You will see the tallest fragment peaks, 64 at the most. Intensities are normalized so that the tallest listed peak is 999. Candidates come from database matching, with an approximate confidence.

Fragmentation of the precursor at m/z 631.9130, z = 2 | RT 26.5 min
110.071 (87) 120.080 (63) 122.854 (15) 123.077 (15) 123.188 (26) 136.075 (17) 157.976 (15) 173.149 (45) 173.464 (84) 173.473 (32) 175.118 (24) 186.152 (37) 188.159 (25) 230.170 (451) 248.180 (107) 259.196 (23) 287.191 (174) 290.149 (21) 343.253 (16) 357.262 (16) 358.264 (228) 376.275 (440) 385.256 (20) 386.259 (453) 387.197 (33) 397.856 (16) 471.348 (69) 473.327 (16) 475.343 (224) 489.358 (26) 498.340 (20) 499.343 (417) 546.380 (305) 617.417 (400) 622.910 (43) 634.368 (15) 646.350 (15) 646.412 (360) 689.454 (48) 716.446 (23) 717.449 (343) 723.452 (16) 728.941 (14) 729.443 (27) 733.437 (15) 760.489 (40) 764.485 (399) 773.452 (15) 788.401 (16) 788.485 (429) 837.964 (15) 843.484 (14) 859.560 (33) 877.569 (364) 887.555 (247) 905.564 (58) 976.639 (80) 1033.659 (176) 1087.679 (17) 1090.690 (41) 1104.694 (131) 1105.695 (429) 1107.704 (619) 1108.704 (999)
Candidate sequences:
1) (tmt)-GVLFAAVK(tmt) (confidence 99%)
Elemental formula: C55[13C]8H105N11[15N]2O13
Calculated monoisotopic mass: 1261.8164 Da
Error: -3.9 ppm
Cleavages seen: 7 of 7
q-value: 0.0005
From protein: 3'(2'),5'-bisphosphate nucleotidase (CTHT_0043470, G0S8U6)
Protein's organism: Chaetomium thermophilum
Measured neutral mass: 1261.811 Da
Fragment assignments:
376.28 → y(1)
475.34 → y(2)
546.38 → y(3)
617.42 → y(4)
764.49 → y(5)
877.57 → y(6)
976.64 → y(7)
287.19 → b(1)
386.26 → b(2)
499.34 → b(3)
646.41 → b(4)
717.45 → b(5)
788.49 → b(6)
887.56 → b(7)
259.20 → a(1)
358.26 → a(2)
471.35 → a(3)
689.45 → a(5)
760.49 → a(6)
859.56 → a(7)
622.91 → p-H2O²⁺
290.15 → internal FAA
120.08 → immonium F
230.17 → cleaved tag

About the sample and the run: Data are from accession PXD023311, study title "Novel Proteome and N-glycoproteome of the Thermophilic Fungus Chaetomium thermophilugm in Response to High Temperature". The sample was prepared from Thermochaetoides thermophila. Sample details: strain: CGMCC 3.17990; material: mycelium; medium: CCM medium; time: 3 days growth; temperature: 30, 50 and 55 °C mixed in one TMT set; fraction: 16. The protein sample was treated with trypsin for digestion. The measurements used Q Exactive Plus as the mass spectrometer and HCD for fragmentation.